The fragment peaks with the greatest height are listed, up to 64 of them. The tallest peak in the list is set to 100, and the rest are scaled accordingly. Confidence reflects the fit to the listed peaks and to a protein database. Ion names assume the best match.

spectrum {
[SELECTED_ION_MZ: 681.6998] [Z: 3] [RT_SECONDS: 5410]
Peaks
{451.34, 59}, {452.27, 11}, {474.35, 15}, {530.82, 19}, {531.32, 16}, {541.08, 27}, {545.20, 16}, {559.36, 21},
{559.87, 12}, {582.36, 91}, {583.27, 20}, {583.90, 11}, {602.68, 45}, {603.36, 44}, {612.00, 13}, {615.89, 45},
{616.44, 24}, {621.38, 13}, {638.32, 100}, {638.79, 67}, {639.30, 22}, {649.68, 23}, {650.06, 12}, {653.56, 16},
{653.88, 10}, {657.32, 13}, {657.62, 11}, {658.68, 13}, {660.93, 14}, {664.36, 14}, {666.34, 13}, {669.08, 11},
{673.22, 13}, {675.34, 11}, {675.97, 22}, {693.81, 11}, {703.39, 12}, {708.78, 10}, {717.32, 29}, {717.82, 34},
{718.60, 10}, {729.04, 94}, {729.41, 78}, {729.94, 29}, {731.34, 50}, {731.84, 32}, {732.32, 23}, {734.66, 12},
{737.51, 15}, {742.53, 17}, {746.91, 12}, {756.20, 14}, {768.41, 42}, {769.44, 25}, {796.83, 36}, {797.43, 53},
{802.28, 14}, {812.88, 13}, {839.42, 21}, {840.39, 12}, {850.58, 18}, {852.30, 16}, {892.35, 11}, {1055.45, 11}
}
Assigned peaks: 451.34 is y_1 +K[TMTpro]; 582.36 is y_2 +M; 768.41 is y_3 +W; 839.42 is y_4 +A; 1055.45 is y_6 +TD; 621.38 is y_7 2+ +W; 812.88 is y_10 2+ +FHV; 703.39 is b_3 +[TMTpro]-NFH; 545.20 is b_6 2+ +VWT; 602.68 is b_7 2+ +D; 638.32 is b_8 2+ +A; 731.34 is b_9 2+ +W; 796.83 is b_10 2+ +M; 675.34 is a_3; 675.97 is precursor-H2O 3+; 452.27 is y_1 13C; 583.27 is y_2 13C; 769.44 is y_3 13C; 840.39 is y_4 13C
Best hit: [TMTpro]-NFHVWTDAWMK[TMTpro]
Confidence: very strong
Alternative assignments: none
PTMs: a TMTpro tag on the N-terminus and a TMTpro tag on K11 | Calculated monoisotopic mass: 2042.0693 Da | Precursor error: +4.0 ppm | Bonds covered: 9 of 10

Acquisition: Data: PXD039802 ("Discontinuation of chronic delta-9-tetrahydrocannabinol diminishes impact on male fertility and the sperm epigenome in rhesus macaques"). The sample was sourced from Macaca mulatta. The sample: run type: fraction series; material: seminal fluid; mixed conditions: pre-THC, moderate THC, heavy THC and post-discontinuation samples plus pooled reference. The digest was prepared with trypsin. Acquisition was done on Orbitrap Fusion. Low-resolution MS/MS; allow 0.5 m/z on fragment masses.